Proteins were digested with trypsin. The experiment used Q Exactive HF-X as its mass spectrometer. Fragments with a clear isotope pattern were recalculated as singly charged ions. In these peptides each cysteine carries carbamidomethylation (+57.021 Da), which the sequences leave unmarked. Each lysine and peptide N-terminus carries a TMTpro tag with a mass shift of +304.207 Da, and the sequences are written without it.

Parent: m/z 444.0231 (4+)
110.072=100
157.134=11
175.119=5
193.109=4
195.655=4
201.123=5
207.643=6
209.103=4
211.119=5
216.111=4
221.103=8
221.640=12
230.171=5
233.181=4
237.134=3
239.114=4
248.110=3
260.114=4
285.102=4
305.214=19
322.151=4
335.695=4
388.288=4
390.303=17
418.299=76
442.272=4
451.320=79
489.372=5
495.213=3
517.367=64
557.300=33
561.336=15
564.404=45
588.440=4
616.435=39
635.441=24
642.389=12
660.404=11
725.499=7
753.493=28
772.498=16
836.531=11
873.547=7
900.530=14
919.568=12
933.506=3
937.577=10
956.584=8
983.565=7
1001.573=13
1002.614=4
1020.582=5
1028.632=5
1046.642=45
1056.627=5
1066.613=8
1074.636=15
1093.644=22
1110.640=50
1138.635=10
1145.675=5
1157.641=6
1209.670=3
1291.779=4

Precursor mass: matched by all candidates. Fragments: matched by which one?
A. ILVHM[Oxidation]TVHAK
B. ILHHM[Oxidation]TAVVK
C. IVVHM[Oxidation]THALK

Candidate C.

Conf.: confident
Explained peaks: 110.07 immonium H | 451.32 y1 | 418.30 b1 | 517.37 b2 | 1110.64 a7 | 564.40 y2 | 616.44 b3 | 753.49 b4 | 635.44 y3 | 1093.64 y7-CH4SO | 305.21 cleaved tag | 390.30 a1 | 772.50 y4 | 1074.64 b7-CH4SO | 900.53 b5 | 1001.57 b6 | 836.53 b5-CH4SO | 1138.64 b7 | 937.58 b6-CH4SO | 221.10 internal TH-H2O | 956.58 y6-CH4SO | 725.50 a4 | 983.57 b6-H2O | 873.55 y5 | 1157.64 y7 | 1020.58 y6 | 489.37 a2 | 211.12 internal TH-CO | 1145.68 b8-CH4SO | 285.10 internal HM[Oxidation] | 1291.78 y9-CH4SO | 209.10 internal HA | 588.44 a3 | 239.11 internal TH | 237.13 internal VH | 1209.67 b8